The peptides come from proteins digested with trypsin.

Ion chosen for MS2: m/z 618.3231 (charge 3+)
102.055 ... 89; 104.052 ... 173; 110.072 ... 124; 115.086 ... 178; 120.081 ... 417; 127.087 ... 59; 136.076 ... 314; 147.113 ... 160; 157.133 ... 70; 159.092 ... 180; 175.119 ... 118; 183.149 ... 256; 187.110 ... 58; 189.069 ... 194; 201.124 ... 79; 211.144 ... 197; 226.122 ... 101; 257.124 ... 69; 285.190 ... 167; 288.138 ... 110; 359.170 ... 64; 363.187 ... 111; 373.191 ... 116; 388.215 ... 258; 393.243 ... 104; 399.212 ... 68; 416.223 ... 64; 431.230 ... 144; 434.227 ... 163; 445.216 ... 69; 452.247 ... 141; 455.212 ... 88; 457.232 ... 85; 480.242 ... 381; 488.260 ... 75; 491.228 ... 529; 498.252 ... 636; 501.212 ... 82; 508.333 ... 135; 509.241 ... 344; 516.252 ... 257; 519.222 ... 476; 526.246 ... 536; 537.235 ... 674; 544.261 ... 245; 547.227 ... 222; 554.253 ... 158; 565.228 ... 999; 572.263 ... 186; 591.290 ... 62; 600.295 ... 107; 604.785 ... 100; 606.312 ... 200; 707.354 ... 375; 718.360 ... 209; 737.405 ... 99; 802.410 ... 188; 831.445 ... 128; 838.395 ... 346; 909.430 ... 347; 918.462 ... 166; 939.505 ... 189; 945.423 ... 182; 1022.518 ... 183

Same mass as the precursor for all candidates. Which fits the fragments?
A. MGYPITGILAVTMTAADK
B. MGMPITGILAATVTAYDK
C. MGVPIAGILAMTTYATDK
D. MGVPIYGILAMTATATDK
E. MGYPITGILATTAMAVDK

D, i.e. MGVPIYGILAMTATATDK.

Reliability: 99%
Fragment annotation: Imm-M 104.052; Imm-Y 136.076; y1 147.113; b2 189.069; b3 288.138; y3 363.187; internal PIYG 431.230; y4 434.227; y9^2 455.212; y6 606.312; y7 707.354; b7 718.360; b8 831.445; y8 838.395; y9 909.430; y10 1022.518